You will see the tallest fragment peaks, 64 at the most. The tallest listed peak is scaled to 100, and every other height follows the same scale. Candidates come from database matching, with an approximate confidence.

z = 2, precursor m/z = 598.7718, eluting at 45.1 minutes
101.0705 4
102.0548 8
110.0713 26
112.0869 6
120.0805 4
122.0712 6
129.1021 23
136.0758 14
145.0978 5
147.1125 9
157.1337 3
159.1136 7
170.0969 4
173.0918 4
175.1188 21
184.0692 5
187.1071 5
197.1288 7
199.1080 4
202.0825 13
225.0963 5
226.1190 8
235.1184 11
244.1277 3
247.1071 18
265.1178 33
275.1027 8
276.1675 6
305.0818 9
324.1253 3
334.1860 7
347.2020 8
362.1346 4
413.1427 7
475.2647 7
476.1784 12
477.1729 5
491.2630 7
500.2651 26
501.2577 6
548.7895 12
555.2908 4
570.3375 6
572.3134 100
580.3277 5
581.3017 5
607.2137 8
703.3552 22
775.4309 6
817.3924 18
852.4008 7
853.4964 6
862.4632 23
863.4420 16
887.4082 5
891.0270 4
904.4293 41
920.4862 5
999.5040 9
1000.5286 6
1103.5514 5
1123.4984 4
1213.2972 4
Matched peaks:
- y1 +R, 175.12
- y2 +T, 276.17
- y3 +A, 347.20
- y4 +Q, 475.26
- y5 +P, 572.31
- y6 +M, 703.36
- y7 +N, 817.39
- y8 +S, 904.43
- y5-NH3, 555.29
- y8-NH3, 887.41
- b2-H2O, 275.10
- b3-H2O, 362.13
- b4-H2O, 476.18
- b5-H2O, 607.21
- a1, 102.05
- a2, 265.12
- int AT-CO, 145.10
- int AT, 173.09
- int SN, 202.08
- int PQ, 226.12
- immonium Q, 101.07
- immonium R-NH3, 112.09
- immonium Y, 136.08
Assignment: EYSNMPQATR (prob. 99%)
Mods: none; Molecular formula: C49H77N15O18S; Theoretical neutral mass: 1195.5292 Da; Precursor mass error: -0.1 ppm; Explained intensity: 52%; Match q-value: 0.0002; Observed mass: 1195.529 Da; Order not shown by the fragments: E1-Y2

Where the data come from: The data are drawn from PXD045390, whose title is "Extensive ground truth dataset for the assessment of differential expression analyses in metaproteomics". Protease used: trypsin. The fragmentation method was HCD, and the measurements were made on Orbitrap Exploris 480.